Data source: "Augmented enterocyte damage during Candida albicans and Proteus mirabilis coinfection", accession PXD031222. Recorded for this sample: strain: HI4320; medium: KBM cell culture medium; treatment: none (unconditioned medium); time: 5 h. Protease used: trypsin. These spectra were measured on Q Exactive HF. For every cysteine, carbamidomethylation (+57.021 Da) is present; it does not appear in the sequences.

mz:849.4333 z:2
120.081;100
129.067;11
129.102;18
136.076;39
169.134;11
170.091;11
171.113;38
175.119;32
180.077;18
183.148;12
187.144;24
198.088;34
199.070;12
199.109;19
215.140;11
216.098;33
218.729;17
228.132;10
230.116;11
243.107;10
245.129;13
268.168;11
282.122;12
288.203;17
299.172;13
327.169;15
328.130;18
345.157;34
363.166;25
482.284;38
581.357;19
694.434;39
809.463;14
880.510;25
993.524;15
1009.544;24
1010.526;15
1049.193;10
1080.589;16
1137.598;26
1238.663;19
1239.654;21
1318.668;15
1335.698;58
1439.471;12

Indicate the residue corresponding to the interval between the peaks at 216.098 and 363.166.
Between the peaks lies a gap of 147.068, matching phenylalanine (F), for which the residue mass is 147.068.

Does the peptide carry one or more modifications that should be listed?
No.

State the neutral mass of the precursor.
1696.852 Da, which is the difference m/z − 1.00728 multiplied by 2.

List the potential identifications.
QSFPTGAEADLVGHLR
Match confidence: 0.99
Alternative assignments: nothing close

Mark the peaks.
* 120.08 = immonium F
* 129.07 = internal GA
* 171.11 = internal PT-CO
* 175.12 = y1
* 198.09 = b2-H2O
* 199.07 = b2-NH3
* 199.11 = internal PT
* 216.10 = b2
* 230.12 = internal TGA
* 245.13 = internal FP
* 288.20 = y2
* 327.17 = internal PTGA
* 345.16 = b3-H2O
* 363.17 = b3
* 482.28 = y4
* 581.36 = y5
* 694.43 = y6
* 809.46 = y7
* 880.51 = y8
* 1009.54 = y9
* 1080.59 = y10
* 1137.60 = y11
* 1238.66 = y12
* 1318.67 = y13-NH3
* 1335.70 = y13

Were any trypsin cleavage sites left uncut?
Missed sites: 0.